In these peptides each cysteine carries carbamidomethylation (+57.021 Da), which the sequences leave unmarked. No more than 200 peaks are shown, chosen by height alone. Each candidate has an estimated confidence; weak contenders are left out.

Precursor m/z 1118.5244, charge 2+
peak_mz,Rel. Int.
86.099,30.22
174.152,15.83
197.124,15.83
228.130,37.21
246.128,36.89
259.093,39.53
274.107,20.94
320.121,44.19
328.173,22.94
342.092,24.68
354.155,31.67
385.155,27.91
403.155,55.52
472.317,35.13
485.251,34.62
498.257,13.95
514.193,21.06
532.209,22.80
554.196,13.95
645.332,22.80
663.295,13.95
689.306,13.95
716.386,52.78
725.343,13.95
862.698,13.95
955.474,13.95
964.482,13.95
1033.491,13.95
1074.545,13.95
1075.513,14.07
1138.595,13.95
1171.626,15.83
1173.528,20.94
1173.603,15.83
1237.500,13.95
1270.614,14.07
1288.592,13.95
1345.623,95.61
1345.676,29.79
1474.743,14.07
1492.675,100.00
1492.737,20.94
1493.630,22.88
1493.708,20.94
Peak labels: y4 at 472.317, y6 +ED at 716.386, y11 at 1288.592, y12 +G at 1345.623, y13 +F at 1492.675, b3 +CLE at 403.155, b4 +E at 532.209, b3-H2O at 385.155, b4-H2O at 514.193, a2 at 246.128, int FGD at 320.121, imm(L/I) at 86.099
Leading candidate: CLEELVFGDVENDEDALLR
Match probability: 90%
Modifications: only the fixed ones; Chemical formula: C95H150N24O36S; Precursor mass error: -1.0 ppm; Explained intensity: 46%; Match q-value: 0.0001; Protein: U3 small nucleolar RNA-associated protein 18 homolog (UTP18, Q9Y5J1); Taxon: Homo sapiens; Residues the ladder does not order: C1-E3, L5-V6, D9-D13, E14-D15, A16-R19

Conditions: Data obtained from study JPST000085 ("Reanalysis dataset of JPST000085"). Sample source (organism): Homo sapiens. The digestion used trypsin. The mass spectrometer used for acquisition was TripleTOF 5600.